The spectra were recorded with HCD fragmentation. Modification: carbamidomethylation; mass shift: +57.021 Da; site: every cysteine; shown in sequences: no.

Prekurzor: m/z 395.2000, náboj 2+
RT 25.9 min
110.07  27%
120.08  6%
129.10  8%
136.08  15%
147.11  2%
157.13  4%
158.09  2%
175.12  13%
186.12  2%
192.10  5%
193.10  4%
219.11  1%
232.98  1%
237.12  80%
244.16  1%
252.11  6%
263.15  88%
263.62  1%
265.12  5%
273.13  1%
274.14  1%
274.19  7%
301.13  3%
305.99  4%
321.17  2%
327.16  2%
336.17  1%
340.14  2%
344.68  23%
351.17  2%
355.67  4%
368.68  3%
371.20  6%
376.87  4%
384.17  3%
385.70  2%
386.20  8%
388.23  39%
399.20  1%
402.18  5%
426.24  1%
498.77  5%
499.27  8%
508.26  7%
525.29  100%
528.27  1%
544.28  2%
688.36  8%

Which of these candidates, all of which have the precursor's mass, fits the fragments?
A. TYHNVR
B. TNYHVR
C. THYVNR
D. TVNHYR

Candidate A, TYHNVR. Number of matched b and y ions: 9 for A, 4 for B, 5 for C and 3 for D.

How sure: strong, 90%
Fragment assignments: 110.07 imm. H | 136.08 imm. Y | 158.09 y1-NH3 | 175.12 y1 | 237.12 a2 | 252.11 int HN | 263.15 y4(2+) | 265.12 b2 | 273.13 int YH-CO | 274.19 y2 | 301.13 int YH | 336.17 y5-NH3(2+) | 344.68 y5(2+) | 351.17 int HNV | 371.20 y3-NH3 | 384.17 b3-H2O | 386.20 prec-H2O(2+) | 388.23 y3 | 402.18 b3 | 508.26 y4-NH3 | 525.29 y4 | 688.36 y5